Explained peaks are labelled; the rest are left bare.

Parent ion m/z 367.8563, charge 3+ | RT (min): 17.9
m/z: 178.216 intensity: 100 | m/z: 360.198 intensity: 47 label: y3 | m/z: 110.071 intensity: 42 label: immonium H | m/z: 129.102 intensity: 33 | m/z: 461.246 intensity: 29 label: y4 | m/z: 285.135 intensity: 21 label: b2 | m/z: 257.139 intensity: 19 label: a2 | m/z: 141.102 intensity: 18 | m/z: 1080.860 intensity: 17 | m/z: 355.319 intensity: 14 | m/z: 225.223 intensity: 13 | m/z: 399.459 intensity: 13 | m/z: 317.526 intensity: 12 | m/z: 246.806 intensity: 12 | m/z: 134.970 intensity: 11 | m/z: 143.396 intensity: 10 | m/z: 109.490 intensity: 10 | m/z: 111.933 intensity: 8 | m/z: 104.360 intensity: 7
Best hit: HFNK[GG]TGQR
Match confidence: 0.90
Modified residues: a diglycine remnant of ubiquitin on K4; Elemental formula: C46H72N18O14; Theoretical neutral mass: 1100.5475 Da; Precursor mass error: -0.4 ppm; Matched intensity: 36%; Bond coverage: 3 of 7; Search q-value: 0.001; Organism: Homo sapiens

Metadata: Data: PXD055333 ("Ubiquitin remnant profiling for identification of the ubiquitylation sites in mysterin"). Species sampled: Homo sapiens. Sample conditions: strain: HEK293T; material: cells; genotype: mysterin ATPase mutant (K2426A/K2775A) overexpression; extract: K-ε-GG ubiquitin remnant peptide enrichment. Digestion enzyme: trypsin. Instrument and fragmentation method: Orbitrap Fusion Lumos, HCD.